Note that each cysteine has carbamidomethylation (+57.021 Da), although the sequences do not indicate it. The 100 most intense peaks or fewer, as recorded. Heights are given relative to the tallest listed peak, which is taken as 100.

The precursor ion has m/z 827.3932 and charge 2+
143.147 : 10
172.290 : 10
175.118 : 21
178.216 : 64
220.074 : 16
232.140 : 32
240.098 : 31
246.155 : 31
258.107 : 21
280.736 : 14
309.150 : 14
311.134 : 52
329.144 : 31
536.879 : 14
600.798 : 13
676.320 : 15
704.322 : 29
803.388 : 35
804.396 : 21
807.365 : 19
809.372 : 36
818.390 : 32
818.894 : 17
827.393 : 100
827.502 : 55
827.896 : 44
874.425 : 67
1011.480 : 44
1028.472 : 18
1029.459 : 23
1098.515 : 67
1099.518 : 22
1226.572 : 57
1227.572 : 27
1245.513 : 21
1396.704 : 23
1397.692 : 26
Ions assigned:
* 175.118 = y1
* 240.098 = b2-H2O
* 246.155 = y2
* 258.107 = b2
* 311.134 = b3-H2O
* 329.144 = b3
* 704.322 = y6
* 803.388 = y7
* 804.396 = y7+i
* 818.390 = prec-H2O(2+)
* 818.894 = prec-H2O(2+)+i
* 827.393 = prec(2+)
* 827.896 = prec(2+)+i
* 874.425 = y8
* 1011.480 = y9
* 1098.515 = y10
* 1099.518 = y10+i
* 1226.572 = y11
* 1227.572 = y11+i
Best hit: EQAVQSHAVAEEEAR
How sure: confident, 99%
Other candidates: none close
Mods: none; Chemical formula: C67H108N22O27; Monoisotopic mass: 1652.7754 Da; Precursor mass error: -2.2 ppm; Intensity explained: 64%; Bond coverage: 10 of 14; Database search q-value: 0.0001; Organism: Homo sapiens; Cleavage: one end was not made by the enzyme

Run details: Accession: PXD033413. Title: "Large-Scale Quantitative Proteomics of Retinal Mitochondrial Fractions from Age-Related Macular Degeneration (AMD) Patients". The sample originates from Homo sapiens. Conditions of this sample: material: retinal pigment epithelium, organelle-enriched fraction; clinical group: early AMD (Minnesota Grading System stage 2). The peptides result from digestion with trypsin. The mass spectrometer used for acquisition was Orbitrap Fusion Lumos.